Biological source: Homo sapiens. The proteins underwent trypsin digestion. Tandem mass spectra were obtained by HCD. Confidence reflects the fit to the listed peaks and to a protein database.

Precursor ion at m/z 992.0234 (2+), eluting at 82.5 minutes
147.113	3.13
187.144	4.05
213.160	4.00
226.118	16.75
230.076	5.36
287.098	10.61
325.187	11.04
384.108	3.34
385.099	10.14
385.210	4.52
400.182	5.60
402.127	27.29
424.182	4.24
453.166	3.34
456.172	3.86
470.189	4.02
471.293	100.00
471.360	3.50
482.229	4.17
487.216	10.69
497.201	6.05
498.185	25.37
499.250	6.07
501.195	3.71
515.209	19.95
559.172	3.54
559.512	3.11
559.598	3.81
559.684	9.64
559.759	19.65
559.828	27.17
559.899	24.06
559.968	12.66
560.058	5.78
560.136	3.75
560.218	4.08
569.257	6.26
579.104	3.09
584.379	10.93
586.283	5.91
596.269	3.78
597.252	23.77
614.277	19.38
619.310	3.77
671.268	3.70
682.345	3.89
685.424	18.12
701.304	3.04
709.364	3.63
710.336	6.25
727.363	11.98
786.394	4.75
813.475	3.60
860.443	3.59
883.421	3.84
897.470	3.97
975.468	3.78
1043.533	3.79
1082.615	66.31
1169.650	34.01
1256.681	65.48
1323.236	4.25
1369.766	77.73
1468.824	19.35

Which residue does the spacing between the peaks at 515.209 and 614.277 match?
Subtraction gives 99.068, which matches the residue mass of valine (V) (99.068).

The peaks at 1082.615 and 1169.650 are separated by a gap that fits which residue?
Taking the difference yields 87.035, in agreement with serine (S), residue mass 87.032.

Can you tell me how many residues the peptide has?
Number of residues: 19.

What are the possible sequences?
1. DNGDLVLSSPSNVTLPQVK (98%)

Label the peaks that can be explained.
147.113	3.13 [y1]
187.144	4.05 [unassigned]
213.160	4.00 [internal-LV]
226.118	16.75 [internal-PQ]
230.076	5.36 [b2]
287.098	10.61 [b3]
325.187	11.04 [internal-PQV]
384.108	3.34 [unassigned]
385.099	10.14 [b4-NH3]
385.210	4.52 [internal-GDLV]
400.182	5.60 [internal-NGDL]
402.127	27.29 [b4]
424.182	4.24 [unassigned]
453.166	3.34 [unassigned]
456.172	3.86 [unassigned]
470.189	4.02 [unassigned]
471.293	100.00 [y4]
471.360	3.50 [unassigned]
482.229	4.17 [unassigned]
487.216	10.69 [a5]
497.201	6.05 [b5-H2O]
498.185	25.37 [b5-NH3]
499.250	6.07 [internal-PSNVT]
501.195	3.71 [unassigned]
515.209	19.95 [b5]
559.172	3.54 [unassigned]
559.512	3.11 [unassigned]
559.598	3.81 [unassigned]
559.684	9.64 [unassigned]
559.759	19.65 [unassigned]
559.828	27.17 [unassigned]
559.899	24.06 [unassigned]
559.968	12.66 [unassigned]
560.058	5.78 [unassigned]
560.136	3.75 [unassigned]
560.218	4.08 [unassigned]
569.257	6.26 [unassigned]
579.104	3.09 [unassigned]
584.379	10.93 [y5]
586.283	5.91 [a6]
596.269	3.78 [b6-H2O]
597.252	23.77 [b6-NH3]
614.277	19.38 [b6]
619.310	3.77 [unassigned]
671.268	3.70 [unassigned]
682.345	3.89 [unassigned]
685.424	18.12 [y6]
701.304	3.04 [unassigned]
709.364	3.63 [unassigned]
710.336	6.25 [b7-NH3]
727.363	11.98 [b7]
786.394	4.75 [unassigned]
813.475	3.60 [unassigned]
860.443	3.59 [unassigned]
883.421	3.84 [b9-H2O]
897.470	3.97 [unassigned]
975.468	3.78 [unassigned]
1043.533	3.79 [unassigned]
1082.615	66.31 [y10]
1169.650	34.01 [y11]
1256.681	65.48 [y12]
1323.236	4.25 [unassigned]
1369.766	77.73 [y13]
1468.824	19.35 [y14]

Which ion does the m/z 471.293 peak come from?
m/z 471.293 corresponds to y4, i.e. the last 4 residues (PQVK), charge 1+.

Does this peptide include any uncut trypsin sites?
Count: 0.

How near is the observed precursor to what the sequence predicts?
Calculated m/z 992.0233 implies an error of +0.1 ppm.